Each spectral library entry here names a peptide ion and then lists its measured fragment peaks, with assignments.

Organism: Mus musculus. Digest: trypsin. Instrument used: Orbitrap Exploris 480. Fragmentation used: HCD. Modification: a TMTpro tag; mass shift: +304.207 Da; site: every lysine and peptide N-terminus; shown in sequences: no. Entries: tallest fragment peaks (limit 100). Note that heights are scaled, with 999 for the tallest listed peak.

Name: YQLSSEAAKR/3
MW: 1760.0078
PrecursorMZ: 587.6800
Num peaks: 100
120.082 118
136.077 191 immonium Y
158.094 124 y1-NH3
173.151 126
175.120 629 y1
179.171 83
230.172 432
232.179 91
233.182 218
248.195 111
304.214 66 y2++
305.216 371 tag ion
375.254 204 y4++
388.291 311
418.301 63
440.286 142 a1
447.329 76
451.323 364
456.770 63
468.281 289 b1
475.323 417
526.810 62 y7++
548.643 69
553.307 62
555.366 116
560.413 106
567.315 102
568.345 72 a2
589.364 66
590.399 144 y2-NH3
596.341 504 b2
647.380 164 y9++
654.346 138
661.438 103 y3-NH3
689.469 54
709.426 196 b3
728.913 80
729.418 89
732.475 121 y4-NH3
737.520 74
749.501 97 y4
756.421 59
765.432 138
791.443 54
791.939 142
794.445 156
796.459 113 b4
799.952 313
800.451 731
800.495 67
800.950 999
802.454 824
803.958 931
804.974 56
815.951 52
883.493 81 b5
948.549 65 y6-NH3
952.600 94
954.606 90
965.578 138 y6
1005.559 66
1012.535 117 b6
1013.465 65
1013.573 70
1014.565 155
1018.578 80
1019.581 93
1035.589 65 y7-NH3
1052.608 424 y7
1083.579 94 b7
1154.613 62 b8
1165.696 337 y8
1275.750 68 y9-H2O
1276.726 55 y9-NH3
1293.752 186 y9
1368.719 109
1375.742 76
1377.744 90
1421.729 109
1423.731 129
1428.742 81
1429.752 90
1430.761 91
1433.772 154
1436.759 367
1438.755 390
1440.755 475
1444.780 221
1446.770 457
1448.782 435
1450.792 681
1464.755 82
1466.756 117
1469.758 71
1471.761 68
1474.770 95
1476.782 80
1479.799 57
1480.788 94
1481.788 111
Estimated probability: 0.99

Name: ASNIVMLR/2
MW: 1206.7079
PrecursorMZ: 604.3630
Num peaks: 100
120.082 131
123.118 26
136.077 82
156.078 34
156.114 47
157.109 28 y1-H2O
158.093 120 y1-NH3
159.077 42
159.093 36
175.120 722 y1
176.088 24
179.171 33
202.083 38
202.109 53
212.104 25
213.088 30
217.138 51
230.172 213
232.178 55
233.182 107
235.121 57
246.158 132
271.178 85 y2-NH3
286.671 27
288.205 56 y2
305.216 207 tag ion
315.169 47
348.259 37 a1
360.168 41
362.238 28
375.229 25
376.254 76 b1
388.290 76
390.306 40
392.253 141
398.206 24
402.219 46 y3-NH3
404.286 32
414.238 26
418.301 118
419.245 46 y3
433.276 74
434.259 41
447.291 30
451.323 258
468.281 55
475.323 37
492.277 81
504.314 88
505.335 29
517.371 69
518.315 37 y4
521.340 133
531.314 147
547.345 30
548.376 114
560.377 31
564.408 121
572.334 26
577.330 288 b3
616.403 47
631.400 39 y5
644.398 162
660.430 30
662.419 57 a4
669.388 204
677.492 57
690.415 321 b4
728.416 34 y6-NH3
740.446 44
745.445 24 y6
757.483 82
789.484 195 b5
790.437 30
832.477 68 y7
903.519 57
903.587 63
920.526 91 b6
975.551 59
978.563 94
1028.573 26
1029.563 118
1033.571 75
1035.581 130
1045.592 204
1045.670 44
1046.590 814
1046.666 199
1047.589 999
1050.600 602
1051.604 681
1051.677 62
1052.607 998
1053.680 81
1074.585 37
1075.583 55
1077.589 51
1078.593 56
1080.603 48
1081.601 74
Estimated probability: 0.99

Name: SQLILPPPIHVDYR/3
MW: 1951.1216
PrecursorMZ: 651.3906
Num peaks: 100
120.045 125
120.082 178
136.077 101 immonium Y
146.061 396
158.093 47 y1-NH3
159.093 31
163.088 77
169.098 20
174.056 268
175.120 288 y1
183.150 25
191.083 121
199.182 21
216.099 20
227.120 41
230.172 62
233.182 29
237.136 19
239.116 36
244.095 25
253.095 69
262.157 32
276.169 98
304.168 44
305.216 85 tag ion
338.185 158 y2
345.175 20 y5++
352.164 22 internal HVD
364.254 21 a1
366.180 22
369.202 21
374.238 42
378.191 29
384.670 23
388.290 20
391.246 22
392.249 317 b1
395.218 30
396.202 61
413.228 551
418.301 35
451.323 68
465.176 27
493.219 28
498.770 36 y8++
502.298 19 b2-H2O
511.229 34
511.324 173
520.309 208 b2
528.256 126
538.315 79
539.318 999
552.282 20 y4
597.230 28
605.399 63 a3
623.406 30
624.409 295
625.225 25
633.394 300 b3
639.288 33
640.271 18
657.299 156
659.355 55 internal PPIHVD
688.404 25
689.342 43 y5
718.484 24 a4
726.275 21
734.439 36
737.494 48
746.479 134 b4
756.409 22
765.488 217
768.333 77
781.513 18
782.515 187
786.343 169
795.368 42
796.326 30
849.467 37
859.562 38 b5
865.349 31
866.334 31
866.406 26
882.376 44
883.360 162
899.479 96 y7
900.387 489
911.355 62
955.564 85
981.444 31
982.429 50
986.527 30
987.530 38
996.533 99 y8
999.456 334
1093.586 108 y9
1155.479 22
1172.505 95
1189.531 115
1302.617 25
Estimated probability: 0.90

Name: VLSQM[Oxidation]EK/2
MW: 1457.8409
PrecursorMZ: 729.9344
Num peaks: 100
146.904 14
166.808 16
167.929 14
173.058 16
173.151 29
179.171 15
188.179 14
225.538 14
230.172 221
232.179 28
233.182 66
265.464 15
276.218 49
304.232 16
305.216 186 tag ion
320.993 15
348.259 22
363.252 15
376.290 269 a1
388.290 41
404.285 478 b1
451.323 217 y1
489.375 24 a2
517.370 240 b2
534.323 31
575.739 15
576.409 38 a3
580.367 124 y2
586.392 27 b3-H2O
604.402 152 b3
606.348 14
607.411 15
621.430 27
632.919 20
647.446 18
654.914 140
662.413 15
662.892 16
663.404 175 y3-CH4SO
664.439 17
675.920 16
689.426 33
697.933 999 p-CH4SO++
704.467 84 a4
714.451 54 b4-H2O
718.358 16
722.420 50
723.376 17
727.403 61 y3
732.463 161 b4
774.437 23
791.464 80 y4-CH4SO
815.500 69 b5-CH4SO
826.415 18
834.458 14
835.457 25
838.432 17 y4-NH3
855.461 36 y4
878.496 208 y5-CH4SO
890.530 32
916.545 18
924.106 15
925.553 31
936.533 18
942.496 80 y5
944.541 84 b6-CH4SO
962.555 33
973.573 19
980.547 15
991.581 227 y6-CH4SO
999.523 15
1008.557 38
1010.580 16
1021.437 15
1055.581 66 y6
1072.583 15
1082.614 18
1084.614 22
1090.651 80
1147.683 21
1153.696 25
1162.686 28
1165.695 75
1217.700 23
1219.710 20
1220.721 31
1222.719 40
1229.697 37
1232.737 66
1233.725 236
1234.723 250
1237.733 240
1238.734 402
1239.739 456
1284.729 29
1286.722 36
1297.732 76
1301.743 69
1302.748 110
1303.751 125
Estimated probability: 0.99

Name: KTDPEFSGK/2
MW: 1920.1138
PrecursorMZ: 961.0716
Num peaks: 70
153.829 31
163.061 33
166.878 25
172.198 27
178.168 34
179.171 35
190.109 31
195.287 26
208.928 24
230.172 97
232.179 116
233.182 211
233.188 55
248.140 27
248.195 37
262.847 26
285.021 29
286.167 45
305.216 76 tag ion
335.086 25
338.317 29
380.551 25
380.821 27
383.312 23
384.255 26
387.902 28
388.290 102
451.323 124 y1
457.577 24
508.345 141 y2
529.269 28
532.345 24
595.378 193 y3
619.969 25
632.401 32
709.528 57 a1
737.522 330 b1
742.447 121 y4
792.461 72
793.461 99
805.378 29
807.406 37
808.409 93
838.572 70 b2
864.013 48
894.525 32
916.189 33
953.598 975 b3
959.438 29
968.544 999 y6
1083.569 71 y7
1179.698 88 b5
1184.621 111 y8
1191.506 36
1243.100 30
1298.766 57 a6
1326.771 84 b6
1353.264 31
1413.797 48 b7
1471.827 33
1616.932 41
1688.963 50
1691.970 40
1730.969 36
1738.048 32
1743.985 74
1759.017 116
1760.003 373
1761.000 530
1766.014 158
Estimated probability: 0.99

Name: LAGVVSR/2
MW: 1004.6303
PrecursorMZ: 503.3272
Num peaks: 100
123.118 18
136.077 169
143.119 18
157.098 12
158.094 83 y1-NH3
159.066 48
173.130 39
175.120 407 y1
187.109 28
200.141 22
201.125 43
202.120 14
221.094 31
228.136 42 internal AGV
230.172 45
231.170 14
232.179 15
233.182 26
233.189 16
242.152 14
245.126 156 y2-NH3
256.167 17 internal GVV
257.164 18
262.153 45 y2
278.116 15
284.162 13
288.171 12
299.064 24
299.210 14
300.678 13
303.110 14
305.216 36 tag ion
308.693 96
313.225 20
313.686 15
322.691 107
323.219 13
327.205 30 internal AGVV
344.196 51 y3-NH3
356.197 15
361.222 30 y3
371.207 14
388.293 13
390.226 15
390.307 40 a1
406.266 30
418.302 102 b1
432.734 34
440.288 13
443.857 12
451.323 43
455.300 16
456.298 31
460.291 34 y4
461.245 17
462.318 16
463.288 24
484.294 19
486.296 15
489.303 54
489.339 42 b2
494.321 47 p-H2O++
507.314 191
517.313 50 y5
530.392 12
546.362 234 b3
555.367 18
571.323 34 y6-NH3
579.383 25
583.363 15
586.372 13
588.350 103 y6
616.379 39
617.436 74 a4
626.363 18
644.373 48
645.430 303 b4
701.435 26
744.501 75 b5
755.447 12
756.451 17
773.469 69
776.480 34
785.473 13
811.464 16
826.490 52
827.481 112
830.494 46
831.533 28 b6
833.500 43
843.511 305
844.508 893
845.508 999
848.571 12
850.525 334
871.506 25
872.502 55
873.503 60
874.508 61
878.520 27
Estimated probability: 0.99